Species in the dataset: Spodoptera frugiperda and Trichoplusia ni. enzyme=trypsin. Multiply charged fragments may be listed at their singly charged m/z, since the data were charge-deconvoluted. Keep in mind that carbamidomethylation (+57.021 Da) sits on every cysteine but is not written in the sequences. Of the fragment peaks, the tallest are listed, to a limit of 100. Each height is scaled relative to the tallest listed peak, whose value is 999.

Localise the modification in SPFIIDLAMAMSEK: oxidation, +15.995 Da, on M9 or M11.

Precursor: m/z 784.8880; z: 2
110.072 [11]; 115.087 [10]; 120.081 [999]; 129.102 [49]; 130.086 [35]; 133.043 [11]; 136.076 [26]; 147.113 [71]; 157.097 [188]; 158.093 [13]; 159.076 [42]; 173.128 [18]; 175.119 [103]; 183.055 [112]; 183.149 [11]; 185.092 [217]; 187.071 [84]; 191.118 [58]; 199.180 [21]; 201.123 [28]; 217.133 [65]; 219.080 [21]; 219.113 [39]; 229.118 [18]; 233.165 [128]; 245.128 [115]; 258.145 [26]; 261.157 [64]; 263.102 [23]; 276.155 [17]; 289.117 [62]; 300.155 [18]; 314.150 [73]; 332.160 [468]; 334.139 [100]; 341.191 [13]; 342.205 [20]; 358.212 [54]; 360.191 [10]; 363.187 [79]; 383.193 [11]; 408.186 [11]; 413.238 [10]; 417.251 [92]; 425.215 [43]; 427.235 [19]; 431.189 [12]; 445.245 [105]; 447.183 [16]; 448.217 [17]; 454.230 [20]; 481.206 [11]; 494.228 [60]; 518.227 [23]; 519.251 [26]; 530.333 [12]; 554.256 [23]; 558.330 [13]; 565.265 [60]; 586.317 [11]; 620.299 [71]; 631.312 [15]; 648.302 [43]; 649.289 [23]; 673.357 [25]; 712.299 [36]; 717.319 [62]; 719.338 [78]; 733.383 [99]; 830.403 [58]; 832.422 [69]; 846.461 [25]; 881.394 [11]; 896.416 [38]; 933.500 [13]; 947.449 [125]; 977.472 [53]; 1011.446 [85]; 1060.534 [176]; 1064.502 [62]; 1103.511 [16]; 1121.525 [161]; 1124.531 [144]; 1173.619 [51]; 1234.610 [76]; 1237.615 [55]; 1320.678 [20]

Localization to M9 is in line with y4 at 494.228 and y5 at 565.265; localization to M11 is not. M9 bears the modification, and the peptide is SPFIIDLAM[Oxidation]AMSEK.

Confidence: 99%
Marked peaks: 120.081 = imm F | 332.160 = b3 | 185.092 = b2 | 157.097 = a2 | 1060.534 = y10-CH4SO | 1124.531 = y10 | 233.165 = internal-FI-CO | 947.449 = y9-CH4SO | 245.128 = internal-PF | 445.245 = b4 | 417.251 = a4 | 1011.446 = y9 | 363.187 = y3 | 719.338 = y7-CH4SO | 314.150 = b3-H2O | 147.113 = y1 | 832.422 = y8-CH4SO | 217.133 = internal-PF-CO | 261.157 = internal-FI | 494.228 = y4 | 565.265 = y5 | 1237.615 = y11 | 358.212 = internal-PFI | 1173.619 = y11-CH4SO | 129.102 = y1-H2O | 648.302 = y6-CH4SO | 896.416 = y8 | 712.299 = y6 | 130.086 = y1-NH3 | 201.123 = internal-ID-CO | 258.145 = y2-H2O | 673.357 = b6 | 554.256 = y10-NH3++ | 219.080 = internal-AM[Oxidation] | 1320.678 = y12-CH4SO | 427.235 = b4-H2O | 300.155 = internal-DLA | 229.118 = internal-ID | 276.155 = y2 | 558.330 = b5 | 530.333 = a5 | 413.238 = internal-IDLA